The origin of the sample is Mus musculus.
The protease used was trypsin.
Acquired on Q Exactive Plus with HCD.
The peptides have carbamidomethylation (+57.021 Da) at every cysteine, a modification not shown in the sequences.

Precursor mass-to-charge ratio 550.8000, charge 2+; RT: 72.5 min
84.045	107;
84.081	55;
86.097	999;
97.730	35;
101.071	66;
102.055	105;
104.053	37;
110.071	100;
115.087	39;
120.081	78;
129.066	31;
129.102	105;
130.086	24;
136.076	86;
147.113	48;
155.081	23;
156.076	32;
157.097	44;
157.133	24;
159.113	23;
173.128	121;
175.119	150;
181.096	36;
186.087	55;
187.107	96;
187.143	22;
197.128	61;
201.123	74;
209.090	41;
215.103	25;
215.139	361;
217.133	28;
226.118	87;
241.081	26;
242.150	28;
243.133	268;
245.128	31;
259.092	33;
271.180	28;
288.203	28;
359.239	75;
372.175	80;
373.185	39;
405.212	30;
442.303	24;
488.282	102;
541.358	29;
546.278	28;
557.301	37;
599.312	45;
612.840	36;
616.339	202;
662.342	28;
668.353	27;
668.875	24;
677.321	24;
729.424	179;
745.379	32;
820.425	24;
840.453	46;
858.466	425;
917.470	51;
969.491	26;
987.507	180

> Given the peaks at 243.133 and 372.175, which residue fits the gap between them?
They sit 129.042 apart, and that matches glutamate (E) (residue mass 129.043).

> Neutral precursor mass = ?
The calculation (m/z − 1.00728) × 2 returns 1099.585 Da.

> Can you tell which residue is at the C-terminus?
Arginine, written R.

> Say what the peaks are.
175.119	y1
288.203	y2
359.239	y3
488.282	y4
616.339	y5
729.424	y6
858.466	y7
987.507	y8
243.133	b2
372.175	b3
599.312	y5-17
840.453	y7-18
969.491	y8-18
215.139	a2
241.081	int EE-18
242.150	int LQ
259.092	int EE
84.045	imm(E-18)
86.097	imm(L/I)
101.071	imm(Q)
102.055	imm(E)

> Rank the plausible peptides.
{"IEELQEALR": 0.99}